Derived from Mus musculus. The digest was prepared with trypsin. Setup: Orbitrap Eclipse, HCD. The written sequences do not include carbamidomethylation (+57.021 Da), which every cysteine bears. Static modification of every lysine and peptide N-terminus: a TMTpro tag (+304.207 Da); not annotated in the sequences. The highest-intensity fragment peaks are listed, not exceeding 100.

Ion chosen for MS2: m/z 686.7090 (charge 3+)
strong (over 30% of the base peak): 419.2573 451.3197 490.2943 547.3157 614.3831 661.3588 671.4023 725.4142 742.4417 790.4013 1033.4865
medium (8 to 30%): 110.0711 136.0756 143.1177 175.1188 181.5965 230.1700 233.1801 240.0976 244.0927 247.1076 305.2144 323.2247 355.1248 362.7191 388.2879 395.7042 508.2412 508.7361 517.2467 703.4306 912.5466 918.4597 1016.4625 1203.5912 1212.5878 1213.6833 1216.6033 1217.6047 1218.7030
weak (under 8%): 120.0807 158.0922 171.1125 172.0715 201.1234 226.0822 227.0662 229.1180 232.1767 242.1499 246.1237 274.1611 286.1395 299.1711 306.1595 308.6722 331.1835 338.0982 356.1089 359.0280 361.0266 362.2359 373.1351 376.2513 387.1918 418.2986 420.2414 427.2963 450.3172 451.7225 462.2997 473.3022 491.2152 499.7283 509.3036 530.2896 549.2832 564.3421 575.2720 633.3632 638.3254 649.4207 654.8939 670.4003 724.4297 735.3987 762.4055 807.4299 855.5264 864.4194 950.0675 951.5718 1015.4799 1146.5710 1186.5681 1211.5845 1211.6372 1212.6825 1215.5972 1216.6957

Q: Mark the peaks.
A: 451.3197 y1 | 614.3831 y2 | 742.4417 y3 | 855.5264 y4 | 912.5466 y5 | 419.2573 b1 | 490.2943 b2 | 547.3157 b3 | 661.3588 b4 | 790.4013 b5 | 918.4597 b6 | 1033.4865 b7 | 1146.5710 b8 | 1203.5912 b9 | 724.4297 y3-H2O | 725.4142 y3-NH3 | 530.2896 b3-NH3 | 1015.4799 b7-H2O | 1016.4625 b7-NH3 | 1186.5681 b9-NH3 | 462.2997 a2 | 633.3632 a4 | 762.4055 a5 | 143.1177 LG-CO internal | 171.1125 LG internal | 172.0715 GN internal | 201.1234 DL-CO internal | 226.0822 NE-H2O internal | 229.1180 DL internal | 242.1499 IQ internal | 244.0927 NE internal | 286.1395 DLG internal | 299.1711 GIQ internal | 355.1248 EQD-H2O internal | 373.1351 EQD internal | 136.0756 immonium Y | 305.2144 intact tag

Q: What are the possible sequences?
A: NAGNEQDLGIQYK
Estimated probability: 0.99

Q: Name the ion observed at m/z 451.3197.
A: It is y1 at m/z 451.3197: the last residue (K), charge 1+.

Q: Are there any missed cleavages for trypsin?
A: None were missed.

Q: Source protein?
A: Catenin alpha-1 (Ctnna1, P26231), residues 166 to 178.